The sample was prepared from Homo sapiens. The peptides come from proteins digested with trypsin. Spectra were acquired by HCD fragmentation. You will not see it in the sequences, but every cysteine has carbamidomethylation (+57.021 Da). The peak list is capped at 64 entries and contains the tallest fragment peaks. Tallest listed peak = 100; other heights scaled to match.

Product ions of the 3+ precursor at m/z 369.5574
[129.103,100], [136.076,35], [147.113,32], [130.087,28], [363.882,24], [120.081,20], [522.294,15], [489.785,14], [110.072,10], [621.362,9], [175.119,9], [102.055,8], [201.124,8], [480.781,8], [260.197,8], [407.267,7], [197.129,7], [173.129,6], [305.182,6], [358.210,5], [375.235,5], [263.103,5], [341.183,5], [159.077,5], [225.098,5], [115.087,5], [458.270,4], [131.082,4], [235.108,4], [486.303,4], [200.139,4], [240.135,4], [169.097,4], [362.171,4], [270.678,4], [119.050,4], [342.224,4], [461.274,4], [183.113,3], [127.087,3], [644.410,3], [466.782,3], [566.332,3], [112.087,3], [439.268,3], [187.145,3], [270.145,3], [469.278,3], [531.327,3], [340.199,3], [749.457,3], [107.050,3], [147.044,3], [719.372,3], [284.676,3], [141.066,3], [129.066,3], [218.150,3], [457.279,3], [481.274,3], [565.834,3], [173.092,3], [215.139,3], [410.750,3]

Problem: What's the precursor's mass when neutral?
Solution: From (m/z − 1.00728) × 3 we get 1105.650 Da.

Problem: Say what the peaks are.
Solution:
y1-18: 129.103
y1: 147.113
y1-17: 130.087
prec-17^3+: 363.882
imm(F): 120.081
y4: 522.294
y9^2+: 489.785
y5: 621.362
b9^2+: 480.781
y2: 260.197
y3: 407.267
b4: 358.210
y6^2+: 375.235
internal DF: 263.103
b4-17: 341.183
internal GT: 159.077
internal GT-28: 131.082
internal DF-28: 235.108
b5: 486.303
internal AK: 200.139
b2-17: 169.097
internal VDF: 362.171
y8^2+: 461.274
b3-17: 270.145
b5-17: 469.278
b4-18: 340.199
y6: 749.457
b6-17^2+: 284.676
internal GT-18: 141.066
y9-17^2+: 481.274
internal TA: 173.092
y7^2+: 410.750

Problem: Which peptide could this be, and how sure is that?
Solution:
1. KGTAKVDFLK	near certain, 99%